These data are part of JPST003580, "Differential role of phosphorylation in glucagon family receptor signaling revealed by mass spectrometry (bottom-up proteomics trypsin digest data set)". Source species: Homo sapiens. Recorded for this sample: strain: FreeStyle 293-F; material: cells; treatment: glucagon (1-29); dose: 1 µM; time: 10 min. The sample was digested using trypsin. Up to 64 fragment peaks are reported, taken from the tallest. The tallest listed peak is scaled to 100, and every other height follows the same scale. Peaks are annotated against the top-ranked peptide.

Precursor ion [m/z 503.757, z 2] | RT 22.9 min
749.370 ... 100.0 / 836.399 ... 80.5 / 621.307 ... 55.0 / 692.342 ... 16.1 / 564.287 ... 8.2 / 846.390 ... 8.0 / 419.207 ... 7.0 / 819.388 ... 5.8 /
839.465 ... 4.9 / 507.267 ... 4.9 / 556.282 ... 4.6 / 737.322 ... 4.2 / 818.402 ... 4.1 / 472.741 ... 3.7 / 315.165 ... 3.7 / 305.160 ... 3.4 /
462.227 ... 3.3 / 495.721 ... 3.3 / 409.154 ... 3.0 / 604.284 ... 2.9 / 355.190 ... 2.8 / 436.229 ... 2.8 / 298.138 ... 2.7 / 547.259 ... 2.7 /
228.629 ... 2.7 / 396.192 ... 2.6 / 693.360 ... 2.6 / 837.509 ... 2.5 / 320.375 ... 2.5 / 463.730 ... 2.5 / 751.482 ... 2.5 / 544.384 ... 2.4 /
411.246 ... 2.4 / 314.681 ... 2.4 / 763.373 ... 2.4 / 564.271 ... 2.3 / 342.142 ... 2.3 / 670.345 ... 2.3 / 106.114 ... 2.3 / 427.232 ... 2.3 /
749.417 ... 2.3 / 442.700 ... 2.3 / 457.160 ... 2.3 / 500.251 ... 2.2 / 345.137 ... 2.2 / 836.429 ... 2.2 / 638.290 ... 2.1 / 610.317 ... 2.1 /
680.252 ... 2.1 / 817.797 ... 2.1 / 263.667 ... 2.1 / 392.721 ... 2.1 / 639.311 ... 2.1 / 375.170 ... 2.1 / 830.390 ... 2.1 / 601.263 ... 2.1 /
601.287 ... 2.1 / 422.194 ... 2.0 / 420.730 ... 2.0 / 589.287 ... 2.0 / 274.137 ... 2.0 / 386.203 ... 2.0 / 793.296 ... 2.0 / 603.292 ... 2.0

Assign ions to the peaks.
- 274.137: y6-NH3++
- 305.160: y2-NH3
- 315.165: b3
- 386.203: b4
- 419.207: y4-NH3
- 436.229: y4
- 507.267: y5
- 547.259: y6-NH3
- 564.287: y6
- 604.284: y7-NH3
- 621.307: y7
- 692.342: y8
- 749.370: y9
- 836.399: y10

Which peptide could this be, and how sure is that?
[Carbamidomethyl]-LSGAGGAGGFR [fairly confident]

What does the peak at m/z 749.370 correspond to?
The peak at m/z 749.370 is y9: the last 9 residues (GAGGAGGFR), charge 1+.